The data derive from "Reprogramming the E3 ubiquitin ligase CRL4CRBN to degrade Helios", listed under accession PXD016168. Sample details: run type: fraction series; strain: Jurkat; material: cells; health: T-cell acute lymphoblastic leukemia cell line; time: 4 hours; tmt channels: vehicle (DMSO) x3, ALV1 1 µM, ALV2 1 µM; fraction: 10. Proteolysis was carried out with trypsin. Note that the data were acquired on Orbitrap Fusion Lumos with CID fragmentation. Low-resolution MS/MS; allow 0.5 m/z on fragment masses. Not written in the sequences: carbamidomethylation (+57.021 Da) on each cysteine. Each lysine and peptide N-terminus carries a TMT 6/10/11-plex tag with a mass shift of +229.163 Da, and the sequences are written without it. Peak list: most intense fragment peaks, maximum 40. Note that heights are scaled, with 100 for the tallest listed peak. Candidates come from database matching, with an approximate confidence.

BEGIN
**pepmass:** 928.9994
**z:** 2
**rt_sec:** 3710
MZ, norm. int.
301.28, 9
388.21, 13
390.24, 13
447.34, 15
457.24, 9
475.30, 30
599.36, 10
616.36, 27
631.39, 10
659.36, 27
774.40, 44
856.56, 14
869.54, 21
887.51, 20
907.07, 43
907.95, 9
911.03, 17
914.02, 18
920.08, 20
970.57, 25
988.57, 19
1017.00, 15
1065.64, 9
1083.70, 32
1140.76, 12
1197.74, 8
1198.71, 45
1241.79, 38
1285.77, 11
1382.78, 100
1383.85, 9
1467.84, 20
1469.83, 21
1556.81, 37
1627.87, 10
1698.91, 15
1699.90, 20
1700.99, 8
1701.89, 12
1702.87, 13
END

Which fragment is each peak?
- y3, 390.24
- y5, 616.36
- y7, 774.40
- y8, 887.51
- y9, 988.57
- y11, 1198.71
- y12, 1285.77
- y13, 1382.78
- y14, 1469.83
- y15, 1556.81
- b1, 301.28
- b2, 388.21
- b3, 475.30
- b5, 659.36
- b7, 869.54
- b8, 970.57
- b9, 1083.70
- b10, 1140.76
- b11, 1241.79
- b13, 1467.84
- y5-17, 599.36
- b3-18, 457.24
- b9-18, 1065.64
- a3, 447.34
- a5, 631.39
- p-18(2+), 920.08
- y13 iso1, 1383.85

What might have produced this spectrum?
1. ASSPSPLTIGTPESQR (99%)

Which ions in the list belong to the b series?
b1, b2, b3, b5, b7, b8, b9, b10, b11 and b13.

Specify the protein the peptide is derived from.
mRNA-decapping enzyme 1A (DCP1A, Q9NPI6), residues 521 to 536.

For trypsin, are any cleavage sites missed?
None were missed.